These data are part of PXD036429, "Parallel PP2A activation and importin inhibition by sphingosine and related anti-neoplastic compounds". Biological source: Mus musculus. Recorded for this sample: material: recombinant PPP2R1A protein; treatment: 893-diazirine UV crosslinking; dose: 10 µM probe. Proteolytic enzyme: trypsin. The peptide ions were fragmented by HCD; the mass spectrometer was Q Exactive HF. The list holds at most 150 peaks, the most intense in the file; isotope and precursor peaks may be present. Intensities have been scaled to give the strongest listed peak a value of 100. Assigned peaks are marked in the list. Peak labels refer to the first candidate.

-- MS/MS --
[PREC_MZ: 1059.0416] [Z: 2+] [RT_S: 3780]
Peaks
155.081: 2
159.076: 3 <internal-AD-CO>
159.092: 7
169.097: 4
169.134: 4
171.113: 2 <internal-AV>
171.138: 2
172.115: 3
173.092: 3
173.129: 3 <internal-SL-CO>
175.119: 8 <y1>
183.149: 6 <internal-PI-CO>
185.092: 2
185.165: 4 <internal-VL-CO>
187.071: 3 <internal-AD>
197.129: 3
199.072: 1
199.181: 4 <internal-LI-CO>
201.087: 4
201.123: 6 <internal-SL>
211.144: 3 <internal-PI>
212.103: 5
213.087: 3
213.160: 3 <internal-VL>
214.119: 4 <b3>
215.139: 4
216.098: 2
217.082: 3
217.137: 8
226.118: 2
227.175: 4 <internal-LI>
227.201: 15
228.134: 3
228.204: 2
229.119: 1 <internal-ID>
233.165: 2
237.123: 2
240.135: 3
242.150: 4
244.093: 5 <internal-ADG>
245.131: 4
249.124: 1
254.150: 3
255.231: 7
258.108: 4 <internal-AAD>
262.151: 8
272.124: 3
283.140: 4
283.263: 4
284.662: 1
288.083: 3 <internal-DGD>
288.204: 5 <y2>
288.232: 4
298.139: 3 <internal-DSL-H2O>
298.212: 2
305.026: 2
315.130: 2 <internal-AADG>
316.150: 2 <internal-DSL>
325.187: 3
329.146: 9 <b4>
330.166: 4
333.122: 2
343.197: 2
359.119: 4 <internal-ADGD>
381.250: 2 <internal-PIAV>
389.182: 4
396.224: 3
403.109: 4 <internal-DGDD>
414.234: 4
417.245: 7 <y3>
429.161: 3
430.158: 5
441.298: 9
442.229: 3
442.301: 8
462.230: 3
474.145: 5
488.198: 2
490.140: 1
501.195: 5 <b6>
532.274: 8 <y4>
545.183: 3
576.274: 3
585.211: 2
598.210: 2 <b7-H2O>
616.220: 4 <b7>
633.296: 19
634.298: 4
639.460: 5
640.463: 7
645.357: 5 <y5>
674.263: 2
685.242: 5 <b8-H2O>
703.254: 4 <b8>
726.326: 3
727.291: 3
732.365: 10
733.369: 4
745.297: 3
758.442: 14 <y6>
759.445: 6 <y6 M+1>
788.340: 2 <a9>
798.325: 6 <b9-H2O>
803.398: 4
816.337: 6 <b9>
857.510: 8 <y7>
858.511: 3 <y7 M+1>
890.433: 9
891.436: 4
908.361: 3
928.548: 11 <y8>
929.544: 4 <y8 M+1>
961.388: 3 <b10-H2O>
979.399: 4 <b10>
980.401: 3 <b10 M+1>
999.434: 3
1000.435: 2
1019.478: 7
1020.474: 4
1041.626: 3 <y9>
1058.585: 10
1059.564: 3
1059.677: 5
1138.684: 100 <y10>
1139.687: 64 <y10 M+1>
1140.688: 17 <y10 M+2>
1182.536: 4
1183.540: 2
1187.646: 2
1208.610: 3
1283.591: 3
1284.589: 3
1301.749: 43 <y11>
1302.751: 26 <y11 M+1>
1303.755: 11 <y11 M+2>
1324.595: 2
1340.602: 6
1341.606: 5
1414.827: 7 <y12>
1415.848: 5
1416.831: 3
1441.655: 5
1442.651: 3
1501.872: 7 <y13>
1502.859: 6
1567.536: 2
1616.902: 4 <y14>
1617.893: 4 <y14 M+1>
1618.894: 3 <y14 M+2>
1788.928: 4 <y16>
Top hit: AAADGDDSLYPIAVLIDELR
Certainty: firm, 99%
Other candidates: none
Molecular formula: C93H149N23O33
Calculated monoisotopic mass: 2116.0688 Da
Protein: Serine/threonine-protein phosphatase 2A 65 kDa regulatory subunit A alpha isoform (Ppp2r1a, Q76MZ3)
Protein positions: 2-21
Taxon: Mus musculus
Precursor neutral mass: 2116.069 Da
Order taken from the database: G5-D6